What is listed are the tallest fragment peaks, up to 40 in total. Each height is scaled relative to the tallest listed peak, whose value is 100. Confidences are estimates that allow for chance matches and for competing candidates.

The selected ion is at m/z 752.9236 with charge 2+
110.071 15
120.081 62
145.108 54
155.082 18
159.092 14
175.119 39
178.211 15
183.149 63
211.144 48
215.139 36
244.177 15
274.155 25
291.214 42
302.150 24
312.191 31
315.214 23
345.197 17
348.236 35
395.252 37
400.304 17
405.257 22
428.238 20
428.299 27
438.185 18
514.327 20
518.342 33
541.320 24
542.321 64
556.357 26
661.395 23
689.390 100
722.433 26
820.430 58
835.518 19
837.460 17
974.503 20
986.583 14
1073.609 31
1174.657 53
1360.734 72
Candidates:
1. [+144.1021]-WTSSIAQLLWR [0.90]
Chemical formula: C68[13C]3H109N18[15N]O17
Monoisotopic mass: 1503.8320 Da
Mass error: +0.4 ppm
Explained intensity: 16%
Bond coverage: 4 of 10
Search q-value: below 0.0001
From protein: Rho guanine nucleotide exchange factor 40 (Arhgef40, Q3UPH7)
Neutral mass: 1503.833 Da
What each peak is: cleaved tag = 145.108, y10 = 1174.657, y1 = 175.119, y9 = 1073.609, W immonium = 159.092, y8 = 986.583

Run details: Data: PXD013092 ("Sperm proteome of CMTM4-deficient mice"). Organism: Mus musculus. Recorded for this sample: material: sperm; itraq mix: Cmtm4 knockout and wild type. Peptides were produced with trypsin as the protease. Instrument used: Q Exactive.